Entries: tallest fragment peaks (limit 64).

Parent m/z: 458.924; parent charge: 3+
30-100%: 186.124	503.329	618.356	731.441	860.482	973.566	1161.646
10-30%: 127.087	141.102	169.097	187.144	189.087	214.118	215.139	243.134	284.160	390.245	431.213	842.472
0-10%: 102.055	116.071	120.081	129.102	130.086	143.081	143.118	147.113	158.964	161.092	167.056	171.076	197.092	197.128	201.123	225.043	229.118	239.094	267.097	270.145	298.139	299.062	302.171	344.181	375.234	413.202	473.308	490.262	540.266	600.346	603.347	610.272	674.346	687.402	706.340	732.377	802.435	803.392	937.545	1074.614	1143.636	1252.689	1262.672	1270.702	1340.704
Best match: NVSTIEIDISRK [almost certain]
Modified residues: none; Elemental formula: C58H103N17O21; Matched intensity: 77%; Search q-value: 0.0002; From protein: DNA/RNA-binding protein Alba (albA, A0A2K5ART5); Residues: 90-101; Species: Candidatus Nitrosocaldus
Assigned peaks: {"imm. E": 102.055, "y1-H2O": 129.102, "y1-NH3": 130.086, "y1": 147.113, "ST-CO internal": 161.092, "ST-H2O internal": 171.076, "a2": 186.124, "TI-CO internal": 187.144, "ST internal": 189.087, "b2-NH3": 197.092, "TI-H2O internal": 197.128, "IS internal": 201.123, "b2": 214.118, "TI internal": 215.139, "ID internal": 229.118, "IE internal": 243.134, "STI-H2O internal": 284.160, "STI internal": 302.171, "TIE internal": 344.181, "y3": 390.245, "STIE internal": 431.213, "y4": 503.329, "y5-H2O": 600.346, "y5": 618.356, "y6": 731.441, "y7-H2O": 842.472, "y7": 860.482, "y8": 973.566, "y9": 1074.614, "y10-H2O": 1143.636, "y10": 1161.646}

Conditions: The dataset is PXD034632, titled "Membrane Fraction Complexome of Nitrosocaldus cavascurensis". The sample originates from Candidatus Nitrosocaldus cavascurensis. Conditions of this sample: material: cell membrane fraction; medium: freshwater medium with 1 mM ammonium chloride and 1 mM pyruvate; setting: bioreactor batch culture at 68 °C, pH 7.0; extract: n-dodecyl-beta-D-maltoside solubilized membrane proteins, blue-native PAGE gel bands. The enzyme used for digestion was trypsin. Measurements were performed with Q Exactive HF as the instrument. Where isotope peaks gave a fragment's charge, it was converted to its singly charged m/z.